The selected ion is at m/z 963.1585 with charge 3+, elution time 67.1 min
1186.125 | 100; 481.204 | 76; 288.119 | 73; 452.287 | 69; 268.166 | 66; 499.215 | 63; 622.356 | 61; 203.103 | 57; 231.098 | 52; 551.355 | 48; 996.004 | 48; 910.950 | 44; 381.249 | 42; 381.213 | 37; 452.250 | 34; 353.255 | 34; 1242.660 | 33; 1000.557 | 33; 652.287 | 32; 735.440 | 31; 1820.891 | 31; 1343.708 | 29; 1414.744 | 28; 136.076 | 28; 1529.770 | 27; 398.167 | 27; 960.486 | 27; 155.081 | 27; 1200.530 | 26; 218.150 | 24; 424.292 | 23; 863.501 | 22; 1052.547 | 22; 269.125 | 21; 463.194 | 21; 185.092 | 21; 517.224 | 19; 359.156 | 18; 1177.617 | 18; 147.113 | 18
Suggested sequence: TEGAGTPGLIAVYQDATGNAHQIGLAYAK, probability 0.99
Calculated monoisotopic mass: 2886.4512 Da | Explained intensity: 83% | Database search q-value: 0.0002 | From protein: Ketol-acid reductoisomerase (NADP(+)) (ilvC, A0A857DHG1) | Residues: 142-170 | Species: Dehalobacter restrictus | Observed mass: 2886.454 Da | Order not shown by the fragments: T1-E2, G5-T6, P7-L9, Y13-Q14, G18-A20, G24-L25
Fragment assignments:
- 147.113: y1
- 218.150: y2
- 381.213: y3
- 452.250: y4
- 622.356: y6
- 735.440: y7
- 863.501: y8
- 1000.557: y9
- 1242.660: y12
- 1343.708: y13
- 1414.744: y14
- 1529.770: y15
- 1820.891: y17
- 910.950: y17^2
- 960.486: y18^2
- 996.004: y19^2
- 1052.547: y20^2
- 1186.125: y23^2
- 231.098: b2
- 288.119: b3
- 359.156: b4
- 517.224: b6
- 1177.617: y23-NH3^2
- 398.167: b5-H2O
- 499.215: b6-H2O
- 203.103: a2
- 155.081: internal PG
- 268.166: internal PGL
- 381.249: internal PGLI
- 452.287: internal PGLIA
- 551.355: internal PGLIAV
- 136.076: imm(Y)

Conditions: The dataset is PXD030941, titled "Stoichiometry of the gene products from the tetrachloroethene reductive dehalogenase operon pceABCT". Sample species: Dehalobacter restrictus. Protease used: trypsin. MS/MS on Orbitrap Exploris 480, fragmentation by HCD.